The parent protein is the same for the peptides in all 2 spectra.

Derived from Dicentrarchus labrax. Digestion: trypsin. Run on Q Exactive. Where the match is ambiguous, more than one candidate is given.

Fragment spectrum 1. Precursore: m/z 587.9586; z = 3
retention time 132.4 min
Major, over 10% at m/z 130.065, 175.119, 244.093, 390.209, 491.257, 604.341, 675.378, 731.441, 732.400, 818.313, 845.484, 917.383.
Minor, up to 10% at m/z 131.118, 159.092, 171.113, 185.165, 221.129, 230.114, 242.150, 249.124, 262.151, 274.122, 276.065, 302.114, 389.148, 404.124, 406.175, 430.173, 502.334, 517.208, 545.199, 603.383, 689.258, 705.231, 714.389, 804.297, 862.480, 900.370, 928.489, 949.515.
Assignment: IC[Carbamidomethyl]DQWDVLGALTQSR
How sure: 99%
Peak labels: 732.400 y7, 491.257 y4, 604.341 y5, 845.484 y8, 818.313 b6, 675.378 y6, 390.209 y3, 917.383 b7, 244.093 internal DQ, 175.119 y1, 404.124 internal C[Carbamidomethyl]DQ, 274.122 b2, 517.208 b4, 159.092 immonium W, 242.150 internal LGA, 171.113 internal LG, 262.151 y2, 389.148 b3, 714.389 y7-H2O, 545.199 internal DQWD, 276.065 internal C[Carbamidomethyl]D, 430.173 internal DQW, 302.114 internal WD, 230.114 internal TQ

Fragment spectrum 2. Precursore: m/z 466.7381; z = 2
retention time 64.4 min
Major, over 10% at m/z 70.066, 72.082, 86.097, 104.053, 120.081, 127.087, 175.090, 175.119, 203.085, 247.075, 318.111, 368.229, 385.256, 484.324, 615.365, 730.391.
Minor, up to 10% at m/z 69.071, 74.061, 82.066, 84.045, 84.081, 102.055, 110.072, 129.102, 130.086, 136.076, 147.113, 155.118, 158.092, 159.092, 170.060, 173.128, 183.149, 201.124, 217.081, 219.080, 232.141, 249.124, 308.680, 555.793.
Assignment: AMDMVPLR
How sure: 99%
Peak labels: 86.097 immonium L/I, 175.090 a2, 385.256 y3, 730.391 y6, 318.111 b3, 615.365 y5, 203.085 b2, 175.119 y1, 368.229 y3-NH3, 484.324 y4, 72.082 immonium V, 104.053 immonium M, 70.066 immonium P, 247.075 internal MD, 219.080 internal MD-CO, 158.092 y1-NH3

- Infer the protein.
  Actinin alpha 4 (actn4, A0A8C4H958).

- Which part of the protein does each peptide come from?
  ICDQWDVLGALTQSR (496-510), AMDMVPLR (624-631).

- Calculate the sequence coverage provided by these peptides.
  covered=23; length=927 residues; coverage=2%